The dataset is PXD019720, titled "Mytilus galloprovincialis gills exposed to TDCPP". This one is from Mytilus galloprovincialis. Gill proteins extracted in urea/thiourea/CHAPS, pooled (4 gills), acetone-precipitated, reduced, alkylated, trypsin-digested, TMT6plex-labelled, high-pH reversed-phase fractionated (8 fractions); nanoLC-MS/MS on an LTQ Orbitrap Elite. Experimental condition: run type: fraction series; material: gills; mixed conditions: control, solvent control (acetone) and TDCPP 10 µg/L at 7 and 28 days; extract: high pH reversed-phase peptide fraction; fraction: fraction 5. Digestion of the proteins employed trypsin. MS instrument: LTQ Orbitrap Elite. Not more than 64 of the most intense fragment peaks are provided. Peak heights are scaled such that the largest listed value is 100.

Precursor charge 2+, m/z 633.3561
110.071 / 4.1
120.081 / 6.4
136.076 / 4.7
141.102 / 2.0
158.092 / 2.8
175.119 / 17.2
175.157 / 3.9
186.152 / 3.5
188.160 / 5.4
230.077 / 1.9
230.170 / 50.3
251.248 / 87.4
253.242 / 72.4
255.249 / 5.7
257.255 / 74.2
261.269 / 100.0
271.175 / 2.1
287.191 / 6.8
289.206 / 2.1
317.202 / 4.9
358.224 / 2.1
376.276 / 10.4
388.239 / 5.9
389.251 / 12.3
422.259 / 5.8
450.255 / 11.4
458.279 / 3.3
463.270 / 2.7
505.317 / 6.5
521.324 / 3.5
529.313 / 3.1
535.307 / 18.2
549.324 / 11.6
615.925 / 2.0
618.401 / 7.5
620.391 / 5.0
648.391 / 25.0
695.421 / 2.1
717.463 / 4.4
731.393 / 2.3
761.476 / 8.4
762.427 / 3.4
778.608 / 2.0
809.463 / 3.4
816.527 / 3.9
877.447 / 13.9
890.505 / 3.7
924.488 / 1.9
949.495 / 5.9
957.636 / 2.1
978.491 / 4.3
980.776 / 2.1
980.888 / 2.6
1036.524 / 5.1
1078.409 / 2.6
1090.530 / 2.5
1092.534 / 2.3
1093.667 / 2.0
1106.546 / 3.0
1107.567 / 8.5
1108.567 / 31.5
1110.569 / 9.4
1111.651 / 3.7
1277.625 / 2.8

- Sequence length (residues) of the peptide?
  The peptide has 9 residues.

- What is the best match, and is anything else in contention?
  {"[+229.1629]-SAFINDTLR": 0.99}

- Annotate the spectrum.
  {"intact tag": 230.170, "b4": 648.391, "b3": 535.307, "y1": 175.119, "b6": 877.447, "y3": 389.251, "immonium F": 120.081, "b2": 388.239, "y8": 949.495, "b1": 317.202, "b7": 978.491, "b5": 762.427, "y1-17": 158.092, "y6": 731.393, "y2-17": 271.175, "a1": 289.206}

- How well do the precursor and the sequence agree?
  Since the calculated m/z is 633.3562, the error works out to -0.2 ppm.

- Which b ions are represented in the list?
  b1, b2, b3, b4, b5, b6 and b7.

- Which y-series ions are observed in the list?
  y1, y3, y6 and y8.

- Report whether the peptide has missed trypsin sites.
  It has none.